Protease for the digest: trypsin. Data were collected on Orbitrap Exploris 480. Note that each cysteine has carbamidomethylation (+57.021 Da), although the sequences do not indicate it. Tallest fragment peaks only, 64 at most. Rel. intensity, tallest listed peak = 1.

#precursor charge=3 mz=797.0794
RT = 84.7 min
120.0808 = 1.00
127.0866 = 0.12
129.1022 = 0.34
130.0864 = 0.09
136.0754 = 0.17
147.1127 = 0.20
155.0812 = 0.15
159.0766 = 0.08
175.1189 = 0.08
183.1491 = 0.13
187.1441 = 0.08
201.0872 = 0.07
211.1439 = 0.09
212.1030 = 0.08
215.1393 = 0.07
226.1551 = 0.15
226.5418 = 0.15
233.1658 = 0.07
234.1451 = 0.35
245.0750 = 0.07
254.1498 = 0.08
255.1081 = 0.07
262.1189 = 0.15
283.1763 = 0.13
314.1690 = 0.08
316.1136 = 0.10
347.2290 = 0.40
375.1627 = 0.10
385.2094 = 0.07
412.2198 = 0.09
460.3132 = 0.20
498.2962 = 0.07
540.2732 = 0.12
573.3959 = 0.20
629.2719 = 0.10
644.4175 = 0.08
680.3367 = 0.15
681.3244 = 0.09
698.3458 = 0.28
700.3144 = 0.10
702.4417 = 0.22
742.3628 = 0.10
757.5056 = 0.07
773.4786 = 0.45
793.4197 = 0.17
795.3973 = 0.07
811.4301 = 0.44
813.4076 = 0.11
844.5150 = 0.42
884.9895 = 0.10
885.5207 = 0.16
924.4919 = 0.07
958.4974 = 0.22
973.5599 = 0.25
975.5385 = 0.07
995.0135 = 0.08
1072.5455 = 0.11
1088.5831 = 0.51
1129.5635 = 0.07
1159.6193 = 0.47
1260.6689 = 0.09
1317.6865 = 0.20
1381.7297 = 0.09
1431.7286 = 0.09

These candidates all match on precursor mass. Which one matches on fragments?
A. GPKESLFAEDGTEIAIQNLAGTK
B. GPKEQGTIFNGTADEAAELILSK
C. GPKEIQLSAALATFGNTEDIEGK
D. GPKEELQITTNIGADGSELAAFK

B = GPKEQGTIFNGTADEAAELILSK. Matched b and y ions stand at 5 for A, 23 for B, 4 for C and 5 for D.

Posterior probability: 0.99
Explained peaks: [(120.08, "imm. F"), (127.09, "a2"), (129.10, "y1-H2O"), (130.09, "y1-NH3"), (147.11, "y1"), (155.08, "b2"), (159.08, "internal GT"), (187.14, "internal TI-CO"), (201.09, "internal EA"), (215.14, "internal TI"), (226.16, "internal PK"), (234.15, "y2"), (245.08, "internal DE"), (262.12, "internal FN"), (283.18, "b3"), (314.17, "internal AEL"), (316.11, "internal ADE"), (347.23, "y3"), (385.21, "internal AAEL"), (412.22, "b4"), (460.31, "y4"), (540.27, "b5"), (573.40, "y5"), (680.34, "b7-H2O"), (681.32, "b7-NH3"), (698.35, "b7"), (702.44, "y6"), (773.48, "y7"), (793.42, "b8-H2O"), (811.43, "b8"), (844.52, "y8"), (958.50, "b9"), (973.56, "y9"), (1072.55, "b10"), (1088.58, "y10"), (1129.56, "b11"), (1159.62, "y11"), (1260.67, "y12"), (1317.69, "y13"), (1431.73, "y14")]